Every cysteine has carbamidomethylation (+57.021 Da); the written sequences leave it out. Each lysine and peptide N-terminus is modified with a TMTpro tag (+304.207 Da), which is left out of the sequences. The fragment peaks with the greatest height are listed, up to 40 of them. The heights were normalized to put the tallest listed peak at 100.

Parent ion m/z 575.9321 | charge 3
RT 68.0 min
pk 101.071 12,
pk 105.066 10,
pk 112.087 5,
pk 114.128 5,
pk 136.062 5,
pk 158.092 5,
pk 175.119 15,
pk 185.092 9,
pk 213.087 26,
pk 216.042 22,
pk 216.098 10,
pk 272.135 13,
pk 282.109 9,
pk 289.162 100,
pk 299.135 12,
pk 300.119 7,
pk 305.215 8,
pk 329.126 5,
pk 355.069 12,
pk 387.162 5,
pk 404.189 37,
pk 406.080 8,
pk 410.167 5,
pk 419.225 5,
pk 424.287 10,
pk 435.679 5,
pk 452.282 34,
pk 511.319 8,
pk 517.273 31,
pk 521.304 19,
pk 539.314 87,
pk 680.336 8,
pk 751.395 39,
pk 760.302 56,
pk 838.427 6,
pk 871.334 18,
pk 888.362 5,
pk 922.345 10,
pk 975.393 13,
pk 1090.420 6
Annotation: 175.119 [y1 +R], 289.162 [y2 +N], 404.189 [y3 +D], 517.273 [y4 +I], 760.302 [y5 +Y(+79.97)], 888.362 [y6 +Q], 975.393 [y7 +S], 1090.420 [y8 +D], 452.282 [b1 +F], 539.314 [b2 +S], 751.395 [b4 +PD], 838.427 [b5 +S], 158.092 [y1-NH3], 272.135 [y2-NH3], 387.162 [y3-NH3], 871.334 [y6-NH3], 435.679 [y6-H2O^2+], 521.304 [b2-H2O], 424.287 [a1], 511.319 [a2], 185.092 [SP internal], 213.087 [PD internal], 216.098 [SQ internal], 282.109 [SPD-H2O internal], 300.119 [SPD internal], 101.071 [Imm-Q], 112.087 [Imm-R-NH3], 216.042 [Imm-Y(ph)], 305.215 [cleaved tag]
Best hit: FSPDSQY(+79.97)IDNR - very strong
Chemical formula: C66[13C]7H110N17[15N]2O27P
Calculated mass: 1724.7732 Da
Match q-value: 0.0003
Protein match: Partitioning defective 3 homolog (PARD3, Q8TEW0)
Organism: Homo sapiens

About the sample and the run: The material is from Homo sapiens. Sample conditions: material: cultured cancer cells; medium: RPMI-1640 with 10% FBS; extract: phosphotyrosine peptide immunoprecipitation then Fe-NTA enrichment. The digest was prepared with trypsin. Note that the data were acquired on Orbitrap Exploris 480 with HCD fragmentation.